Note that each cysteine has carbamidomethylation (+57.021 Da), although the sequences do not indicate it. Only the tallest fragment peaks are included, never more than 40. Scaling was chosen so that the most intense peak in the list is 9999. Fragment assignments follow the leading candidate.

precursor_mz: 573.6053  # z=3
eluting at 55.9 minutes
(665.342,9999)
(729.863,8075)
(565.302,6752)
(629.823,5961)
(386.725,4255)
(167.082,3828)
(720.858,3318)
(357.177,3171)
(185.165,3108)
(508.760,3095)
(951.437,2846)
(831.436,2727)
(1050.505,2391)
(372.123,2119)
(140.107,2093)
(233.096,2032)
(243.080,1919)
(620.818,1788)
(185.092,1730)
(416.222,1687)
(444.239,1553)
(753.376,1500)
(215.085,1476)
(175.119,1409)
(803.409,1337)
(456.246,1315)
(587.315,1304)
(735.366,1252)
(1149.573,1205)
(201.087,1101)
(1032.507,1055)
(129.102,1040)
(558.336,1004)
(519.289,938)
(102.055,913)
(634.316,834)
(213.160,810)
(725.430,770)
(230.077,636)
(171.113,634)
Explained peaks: 665.342: y10 2+, 729.863: y11 2+, 565.302: y8 2+, 629.823: y9 2+, 386.725: y5 2+, 720.858: y11-H2O 2+, 508.760: y7 2+, 372.123: b3-H2O, 233.096: a2, 243.080: b2-H2O, 620.818: y9-H2O 2+, 444.239: y6 2+, 175.119: y1, 201.087: int. EA, 102.055: a1
Proposed peptide: EMEAELEDERK[Propionyl]QR (confidence 0.80)

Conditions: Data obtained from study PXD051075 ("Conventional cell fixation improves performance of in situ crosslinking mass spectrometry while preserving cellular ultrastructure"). Organisms in this study: Escherichia coli and Homo sapiens. Recorded for this sample: strain: A549; material: cells; treatment: 4% formaldehyde fixation; dose: 1 mM labeling reagent; time: 30 min labeling; medium: Ham's F-12K with 10% FBS. The protease here was trypsin. Instrument: Orbitrap Eclipse (fragmentation by HCD).